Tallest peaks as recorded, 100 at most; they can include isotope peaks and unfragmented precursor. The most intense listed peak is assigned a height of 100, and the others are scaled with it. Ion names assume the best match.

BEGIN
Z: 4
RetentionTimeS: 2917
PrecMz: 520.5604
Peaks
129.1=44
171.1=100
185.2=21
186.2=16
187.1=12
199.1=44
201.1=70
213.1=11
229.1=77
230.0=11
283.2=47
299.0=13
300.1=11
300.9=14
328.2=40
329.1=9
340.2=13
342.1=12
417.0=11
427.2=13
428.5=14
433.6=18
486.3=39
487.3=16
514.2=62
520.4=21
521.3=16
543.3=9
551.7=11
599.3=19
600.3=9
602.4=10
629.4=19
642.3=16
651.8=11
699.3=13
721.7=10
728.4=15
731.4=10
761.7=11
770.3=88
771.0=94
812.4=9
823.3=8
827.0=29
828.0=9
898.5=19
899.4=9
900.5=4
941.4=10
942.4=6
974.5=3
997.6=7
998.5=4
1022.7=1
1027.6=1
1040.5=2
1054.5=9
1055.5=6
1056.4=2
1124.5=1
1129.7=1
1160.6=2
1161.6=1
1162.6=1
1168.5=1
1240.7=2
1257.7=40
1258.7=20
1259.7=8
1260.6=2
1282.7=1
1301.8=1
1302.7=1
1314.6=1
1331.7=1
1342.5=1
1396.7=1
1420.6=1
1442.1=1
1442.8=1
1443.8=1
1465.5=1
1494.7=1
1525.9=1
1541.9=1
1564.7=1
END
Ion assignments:
486.3,y4
599.3,y5 +L
728.4,y6 +E
898.5,y8 +GL
997.6,y9 +V
1257.7,y11 +PY
629.4,y11^2
1442.8,y13 +GK
721.7,y13^2
770.3,y14^2 +P
514.2,y14^3
827.0,y15^2 +I
551.7,y15^3
941.4,y17^2 +EV
199.1,b2 +VV
328.2,b3 +E
427.2,b4 +V
129.1,y1-H2O
823.3,y7-H2O
1240.7,y11-NH3
171.1,a2
487.3,y4 isotope
600.3,y5 isotope
899.4,y8 isotope
998.5,y9 isotope
1258.7,y11 isotope
1443.8,y13 isotope
Best candidate: VVEVIPGKPYVGLELPNKK (prob. 0.99)
Calculated mass: 2078.2140 Da
Measured neutral mass: 2078.212 Da

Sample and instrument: Digestion of the proteins employed trypsin. Mass spectrometer Orbitrap Fusion, fragmentation HCD. Fragment tolerance: 0.5 m/z.